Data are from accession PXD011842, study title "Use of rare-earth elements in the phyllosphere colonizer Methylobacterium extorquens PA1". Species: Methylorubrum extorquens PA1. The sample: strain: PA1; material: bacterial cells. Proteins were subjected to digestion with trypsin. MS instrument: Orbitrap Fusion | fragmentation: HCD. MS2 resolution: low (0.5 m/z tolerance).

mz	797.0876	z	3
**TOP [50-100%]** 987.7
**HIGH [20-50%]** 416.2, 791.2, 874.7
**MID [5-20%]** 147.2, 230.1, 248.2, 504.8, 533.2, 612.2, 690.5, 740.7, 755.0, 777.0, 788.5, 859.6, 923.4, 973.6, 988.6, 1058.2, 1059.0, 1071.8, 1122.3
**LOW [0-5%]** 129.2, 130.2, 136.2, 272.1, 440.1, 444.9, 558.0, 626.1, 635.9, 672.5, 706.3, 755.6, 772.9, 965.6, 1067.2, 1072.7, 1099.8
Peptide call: [Carbamidomethyl]-SIGLGRPGGRIEEEAPAPEPATK
Confidence: speculative
Observed mass: 2388.241 Da
Peak labels: y1-H2O+ = 129.2, y1+ = 147.2, a2+ or y2-H2O+ = 230.1, y2+ = 248.2, y4+ = 416.2, b10++ = 504.8, y18+++ = 635.9, b13++ = 690.5, b14++ = 755.0, b17++ = 874.7, b19++ = 987.7, b21++ = 1071.8, b22++ = 1122.3